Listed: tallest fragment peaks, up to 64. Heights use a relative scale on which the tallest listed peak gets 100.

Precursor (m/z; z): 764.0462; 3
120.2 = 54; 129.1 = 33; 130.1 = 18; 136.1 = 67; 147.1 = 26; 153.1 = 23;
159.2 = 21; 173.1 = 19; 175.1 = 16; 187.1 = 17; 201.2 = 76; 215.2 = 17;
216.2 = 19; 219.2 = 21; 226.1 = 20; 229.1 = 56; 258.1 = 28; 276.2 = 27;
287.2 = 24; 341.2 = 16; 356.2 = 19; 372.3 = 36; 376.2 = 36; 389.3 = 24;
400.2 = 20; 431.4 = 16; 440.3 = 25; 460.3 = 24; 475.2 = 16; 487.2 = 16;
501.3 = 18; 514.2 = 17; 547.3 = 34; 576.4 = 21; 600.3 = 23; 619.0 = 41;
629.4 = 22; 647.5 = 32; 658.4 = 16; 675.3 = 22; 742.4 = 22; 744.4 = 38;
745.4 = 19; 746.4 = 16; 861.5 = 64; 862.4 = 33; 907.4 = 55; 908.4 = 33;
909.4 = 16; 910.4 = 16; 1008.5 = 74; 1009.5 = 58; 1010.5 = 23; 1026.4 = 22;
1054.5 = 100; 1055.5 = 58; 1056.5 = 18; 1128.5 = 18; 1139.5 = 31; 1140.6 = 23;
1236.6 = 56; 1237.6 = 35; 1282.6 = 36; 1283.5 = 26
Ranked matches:
- KLGVENCYFPMFVSQSALEK [99%]
Modifications: none; Error: -0.3 ppm; Matched intensity: 60%; Protein's organism: Homo sapiens; Measured neutral mass: 2289.117 Da; Residues whose order the peaks leave open: K1-C7, V13-S14
Peak annotations: 120.2 Imm-F | 129.1 y1-H2O | 136.1 Imm-Y | 147.1 y1 | 258.1 y2-H2O | 276.2 y2 | 389.3 y3 | 431.4 y8(2+) | 460.3 y4 | 547.3 y5 | 576.4 b10(2+) | 619.0 y11(2+) | 658.4 y6-NH3 | 675.3 y6 | 744.4 b7 | 861.5 y8 | 862.4 y8 M+1 | 907.4 b8 | 908.4 b8 M+1 | 1008.5 y9 | 1009.5 y9 M+1 | 1026.4 a9 | 1054.5 b9 | 1055.5 b9 M+1 | 1139.5 y10 | 1140.6 y10 M+1 | 1236.6 y11 | 1237.6 y11 M+1 | 1282.6 b11 | 1283.5 b11 M+1

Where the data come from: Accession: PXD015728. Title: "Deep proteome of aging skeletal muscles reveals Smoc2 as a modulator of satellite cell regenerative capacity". Material from Homo sapiens was analysed. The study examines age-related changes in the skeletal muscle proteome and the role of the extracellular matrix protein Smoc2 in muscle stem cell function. The proteins were cleaved with trypsin. Recorded on Orbitrap Fusion Lumos. Fragment tolerance: 0.5 m/z.